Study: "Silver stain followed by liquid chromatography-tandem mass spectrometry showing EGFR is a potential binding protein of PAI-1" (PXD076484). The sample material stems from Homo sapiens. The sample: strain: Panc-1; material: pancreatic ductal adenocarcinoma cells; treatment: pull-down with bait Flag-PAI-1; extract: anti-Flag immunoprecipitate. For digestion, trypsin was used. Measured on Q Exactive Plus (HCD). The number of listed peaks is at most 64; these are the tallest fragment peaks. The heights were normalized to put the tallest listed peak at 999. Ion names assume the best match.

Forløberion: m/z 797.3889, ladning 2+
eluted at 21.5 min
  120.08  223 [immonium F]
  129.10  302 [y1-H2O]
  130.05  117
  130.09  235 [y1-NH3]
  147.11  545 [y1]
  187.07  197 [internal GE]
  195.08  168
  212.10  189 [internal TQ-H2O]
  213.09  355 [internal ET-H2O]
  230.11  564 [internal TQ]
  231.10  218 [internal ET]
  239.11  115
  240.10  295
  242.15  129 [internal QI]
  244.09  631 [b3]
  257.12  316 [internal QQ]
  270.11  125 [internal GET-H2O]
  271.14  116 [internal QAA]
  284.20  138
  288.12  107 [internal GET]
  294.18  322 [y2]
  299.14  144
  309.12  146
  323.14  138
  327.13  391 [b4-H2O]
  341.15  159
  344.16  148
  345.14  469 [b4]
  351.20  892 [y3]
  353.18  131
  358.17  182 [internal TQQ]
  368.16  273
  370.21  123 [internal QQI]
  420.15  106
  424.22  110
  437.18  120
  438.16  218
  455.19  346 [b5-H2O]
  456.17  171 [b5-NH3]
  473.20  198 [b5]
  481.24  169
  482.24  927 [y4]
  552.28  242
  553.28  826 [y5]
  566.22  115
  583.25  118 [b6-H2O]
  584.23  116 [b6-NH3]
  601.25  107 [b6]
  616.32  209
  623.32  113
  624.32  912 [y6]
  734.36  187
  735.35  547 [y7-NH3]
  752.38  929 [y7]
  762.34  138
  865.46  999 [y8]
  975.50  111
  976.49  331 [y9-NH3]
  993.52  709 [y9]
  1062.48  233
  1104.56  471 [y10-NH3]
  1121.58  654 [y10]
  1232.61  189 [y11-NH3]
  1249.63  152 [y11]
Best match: GGETQQQIQAAMGFK
Confidence in the match: firm
Not ruled out: -
Calculated monoisotopic mass: 1592.7617 Da
Error: +1.0 ppm
Intensity explained: 79%
Protein: Plasminogen activator inhibitor 1 (SERPINE1, P05121)
Measured neutral mass: 1592.763 Da